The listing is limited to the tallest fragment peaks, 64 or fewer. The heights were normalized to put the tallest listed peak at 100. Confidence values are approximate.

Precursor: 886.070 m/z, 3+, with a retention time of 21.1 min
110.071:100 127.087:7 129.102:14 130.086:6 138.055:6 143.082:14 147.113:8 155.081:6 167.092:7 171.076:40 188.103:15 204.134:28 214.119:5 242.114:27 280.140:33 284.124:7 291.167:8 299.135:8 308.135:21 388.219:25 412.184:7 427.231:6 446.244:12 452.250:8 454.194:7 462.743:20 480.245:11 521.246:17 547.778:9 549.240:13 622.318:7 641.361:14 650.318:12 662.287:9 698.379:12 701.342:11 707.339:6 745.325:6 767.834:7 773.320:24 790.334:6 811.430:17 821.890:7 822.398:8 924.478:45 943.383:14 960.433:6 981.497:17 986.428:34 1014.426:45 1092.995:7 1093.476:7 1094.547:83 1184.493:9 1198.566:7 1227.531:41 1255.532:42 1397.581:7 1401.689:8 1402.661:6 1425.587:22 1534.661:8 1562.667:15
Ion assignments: imm(H) = 110.071, int GP-CO = 127.087, y1-H2O = 129.102, y1-NH3 = 130.086, int P[+15.9949]G-CO = 143.082, y1 = 147.113, int GP = 155.081, int P[+15.9949]G = 171.076, y2 = 204.134, y5-H2O^2+ = 214.119, int P[+15.9949]GA = 242.114, int P[+15.9949]GP[+15.9949] = 284.124, y3 = 291.167, int GAP[+15.9949]G = 299.135, int P[+15.9949]GH = 308.135, y4 = 388.219, int P[+15.9949]GAP[+15.9949]G = 412.184, y5-H2O = 427.231, int P[+15.9949]GP[+15.9949]P[+15.9949]G = 454.194, y10^2+ = 462.743, int P[+15.9949]P[+15.9949]GPV = 480.245, y12^2+ = 547.778, int P[+15.9949]GAP[+15.9949]GH = 549.240, y7 = 641.361, y8 = 698.379, y15^2+ = 701.342, a8 = 745.325, b8 = 773.320, y9 = 811.430, y18^2+ = 821.890, y18^2+ isotope = 822.398, y10 = 924.478, b10 = 943.383, y11 = 981.497, a11 = 986.428, b11 = 1014.426, y12 = 1094.547, b13 = 1184.493, a14 = 1227.531, b14 = 1255.532, y15 = 1401.689, b16 = 1425.587, a17 = 1534.661, b17 = 1562.667
Top hit: GDRGENGSP[+15.9949]GAP[+15.9949]GAP[+15.9949]GHP[+15.9949]GP[+15.9949]P[+15.9949]GPVGPSGK
Probability: 70%

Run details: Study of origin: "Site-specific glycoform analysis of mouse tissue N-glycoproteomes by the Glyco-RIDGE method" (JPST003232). Sample origin: Mus musculus. Sample conditions: material: stomach. Protease for the digest: trypsin. Instrument = LTQ Orbitrap Velos.